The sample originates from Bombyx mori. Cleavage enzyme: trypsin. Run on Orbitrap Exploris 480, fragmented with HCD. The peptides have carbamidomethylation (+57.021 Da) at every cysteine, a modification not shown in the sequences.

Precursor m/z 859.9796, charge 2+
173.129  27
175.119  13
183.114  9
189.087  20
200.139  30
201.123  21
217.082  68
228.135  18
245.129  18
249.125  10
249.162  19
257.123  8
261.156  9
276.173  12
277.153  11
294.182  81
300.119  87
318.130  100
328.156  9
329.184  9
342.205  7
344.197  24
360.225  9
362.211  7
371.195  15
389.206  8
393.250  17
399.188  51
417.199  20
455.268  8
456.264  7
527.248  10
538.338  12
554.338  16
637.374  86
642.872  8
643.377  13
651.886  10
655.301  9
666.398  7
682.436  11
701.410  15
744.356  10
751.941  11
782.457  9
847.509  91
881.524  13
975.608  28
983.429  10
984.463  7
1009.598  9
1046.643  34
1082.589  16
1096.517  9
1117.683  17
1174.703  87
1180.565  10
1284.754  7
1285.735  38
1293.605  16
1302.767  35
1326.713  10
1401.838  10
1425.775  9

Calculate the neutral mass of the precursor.
The value is 1717.945 Da, the product of (m/z − 1.00728) and 2.

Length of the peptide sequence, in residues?
The peptide is 16 residues long.

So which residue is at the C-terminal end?
Lysine [K].

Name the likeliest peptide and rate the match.
SETVQGAAKPLPFVFK [0.99]

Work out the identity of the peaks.
y_2 (294.18); y_3 (393.25); y_5 (637.37); y_7 (847.51); y_8 (975.61); y_9 (1046.64); y_10 (1117.68); y_11 (1174.70); y_12 (1302.77); y_12++ (651.89); y_13 (1401.84); y_13++ (701.41); y_14++ (751.94); b_2 (217.08); b_3 (318.13); b_4 (417.20); b_8 (744.36); b_11 (1082.59); b_13 (1326.71); b_14 (1425.78); y_2-H2O (276.17); y_2-NH3 (277.15); y_12-NH3 (1285.74); y_12-NH3++ (643.38); b_3-H2O (300.12); b_4-H2O (399.19); b_5-H2O (527.25); b_7-H2O (655.30); a_2 (189.09); a_4 (389.21); int(TV-CO) (173.13); int(TV-H2O) (183.11); int(AK) (200.14); int(TV) (201.12); int(VQ) (228.14); int(PF) (245.13); int(TVQ) (329.18); int(PFV) (344.20); int(PLPF) (455.27); int(PLPFV) (554.34)